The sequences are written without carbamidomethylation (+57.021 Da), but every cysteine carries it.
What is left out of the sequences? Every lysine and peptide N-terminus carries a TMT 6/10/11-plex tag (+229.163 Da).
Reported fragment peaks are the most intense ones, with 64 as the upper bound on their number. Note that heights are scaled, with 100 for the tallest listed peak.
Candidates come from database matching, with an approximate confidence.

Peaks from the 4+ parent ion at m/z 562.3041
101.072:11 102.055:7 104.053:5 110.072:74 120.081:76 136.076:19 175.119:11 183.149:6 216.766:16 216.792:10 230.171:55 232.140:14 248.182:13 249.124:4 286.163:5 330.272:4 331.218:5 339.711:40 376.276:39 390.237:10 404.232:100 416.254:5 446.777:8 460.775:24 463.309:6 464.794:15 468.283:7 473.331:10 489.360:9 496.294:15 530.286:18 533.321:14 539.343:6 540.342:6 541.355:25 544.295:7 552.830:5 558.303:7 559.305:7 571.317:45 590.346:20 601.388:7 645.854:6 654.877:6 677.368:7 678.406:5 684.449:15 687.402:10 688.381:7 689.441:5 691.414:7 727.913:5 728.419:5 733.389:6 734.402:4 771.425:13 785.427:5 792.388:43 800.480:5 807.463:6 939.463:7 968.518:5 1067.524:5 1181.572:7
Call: WNFDFQNHKPLEGR
Confidence: 0.99
PTMs: only the fixed ones
Theoretical neutral mass: 2245.1798 Da
Precursor mass error: +3.3 ppm
Protein: Cyclin-dependent kinase inhibitor 1B (Cdkn1b, A0ABK0LCD0)
Position in protein: 75-88
Observed mass: 2245.187 Da
Order taken from the database: P10-E12
Matched peaks: [(120.08, "immonium F"), (110.07, "immonium H"), (230.17, "tag ion"), (571.32, "y5"), (792.39, "b4"), (590.35, "y8(2+)"), (530.29, "b2"), (464.79, "y6(2+)"), (533.32, "y7(2+)"), (232.14, "y2"), (175.12, "y1"), (101.07, "immonium Q"), (677.37, "b3"), (559.31, "b9(3+)"), (1181.57, "b7"), (102.06, "immonium E"), (939.46, "b5"), (645.85, "y9-NH3(2+)"), (728.42, "y10(2+) isotope"), (1067.52, "b6"), (727.91, "y10(2+)"), (286.16, "y5(2+)"), (416.25, "b1"), (785.43, "y11(2+)")]

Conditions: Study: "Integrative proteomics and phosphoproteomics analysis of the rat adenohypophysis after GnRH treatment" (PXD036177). Species: Rattus norvegicus. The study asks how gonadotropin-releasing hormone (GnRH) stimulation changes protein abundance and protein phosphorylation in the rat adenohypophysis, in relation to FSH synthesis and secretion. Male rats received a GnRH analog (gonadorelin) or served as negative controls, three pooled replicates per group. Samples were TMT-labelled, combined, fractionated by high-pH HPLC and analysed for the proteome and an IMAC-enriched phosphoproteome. Experimental condition: material: adenohypophysis; multiplexed conditions: negative control and GnRH (gonadorelin) treated. The protease here was trypsin. The spectra come from Q Exactive HF, and fragmentation was by HCD.